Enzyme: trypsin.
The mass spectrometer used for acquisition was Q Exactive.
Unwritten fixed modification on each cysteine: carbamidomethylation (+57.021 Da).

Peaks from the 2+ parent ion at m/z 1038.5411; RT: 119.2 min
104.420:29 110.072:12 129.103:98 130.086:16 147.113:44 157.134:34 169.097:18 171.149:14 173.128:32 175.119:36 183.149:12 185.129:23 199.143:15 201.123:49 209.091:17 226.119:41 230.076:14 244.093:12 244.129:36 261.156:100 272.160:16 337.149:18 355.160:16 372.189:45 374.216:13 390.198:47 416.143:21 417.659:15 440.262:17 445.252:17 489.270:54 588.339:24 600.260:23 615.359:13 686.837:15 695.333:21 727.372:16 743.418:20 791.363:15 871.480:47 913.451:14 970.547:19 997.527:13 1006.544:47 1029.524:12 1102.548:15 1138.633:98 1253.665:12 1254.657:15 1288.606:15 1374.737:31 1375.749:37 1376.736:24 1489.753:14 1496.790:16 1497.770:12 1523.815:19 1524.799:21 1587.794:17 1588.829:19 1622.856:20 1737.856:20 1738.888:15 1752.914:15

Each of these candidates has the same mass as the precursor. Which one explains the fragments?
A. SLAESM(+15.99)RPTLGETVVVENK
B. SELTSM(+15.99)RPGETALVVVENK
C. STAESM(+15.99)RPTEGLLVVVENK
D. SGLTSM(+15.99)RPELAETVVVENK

A, SLAESM(+15.99)RPTLGETVVVENK. Matched b and y ion counts: 13 for A, 7 for B, 7 for C and 8 for D.

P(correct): 99%
Ion assignments:
y1-18	129.103
y1-17	130.086
y1	147.113
a2	173.128
b2	201.123
y2-17	244.129
y2	261.156
b3	272.160
y3-18	372.189
y3	390.198
y4	489.270
y5	588.339
b13-17(2+)	686.837
b13(2+)	695.333
b7-64	727.372
b7	791.363
p-18(2+)	1029.524
b10	1102.548
b12	1288.606
b15	1587.794
y14	1588.829